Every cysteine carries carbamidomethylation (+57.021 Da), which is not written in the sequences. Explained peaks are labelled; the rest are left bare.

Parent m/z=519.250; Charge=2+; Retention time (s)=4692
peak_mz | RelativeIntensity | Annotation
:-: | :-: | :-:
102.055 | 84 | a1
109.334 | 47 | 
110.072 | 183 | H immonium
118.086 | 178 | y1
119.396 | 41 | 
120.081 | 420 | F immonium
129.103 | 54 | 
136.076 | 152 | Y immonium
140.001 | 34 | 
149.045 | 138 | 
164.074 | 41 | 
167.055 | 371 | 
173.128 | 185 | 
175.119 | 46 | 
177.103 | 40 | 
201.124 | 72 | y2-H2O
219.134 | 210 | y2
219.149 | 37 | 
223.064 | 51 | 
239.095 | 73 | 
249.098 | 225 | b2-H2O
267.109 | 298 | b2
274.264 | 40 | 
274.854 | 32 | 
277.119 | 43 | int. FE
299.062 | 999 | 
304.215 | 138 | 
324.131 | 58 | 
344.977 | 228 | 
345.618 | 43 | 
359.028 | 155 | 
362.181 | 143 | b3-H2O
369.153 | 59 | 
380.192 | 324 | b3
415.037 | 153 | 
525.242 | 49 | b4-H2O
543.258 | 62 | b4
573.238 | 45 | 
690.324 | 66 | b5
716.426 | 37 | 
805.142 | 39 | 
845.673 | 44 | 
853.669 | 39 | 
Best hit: EHLYFETV [high, 99%]
PTMs: none; Chemical formula: C49H68N10O15; Bond coverage: 6 of 7; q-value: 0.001; Neutral mass: 1036.485 Da; Cleavage: one end was not made by the enzyme; Residues the ladder does not order: E1-H2

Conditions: Sampled organism(s): Homo sapiens. The sample: material: brain microvessels; extract: tryptic peptides (FASP). Protease used: trypsin. Spectra from Q Exactive HF, fragmentation method HCD.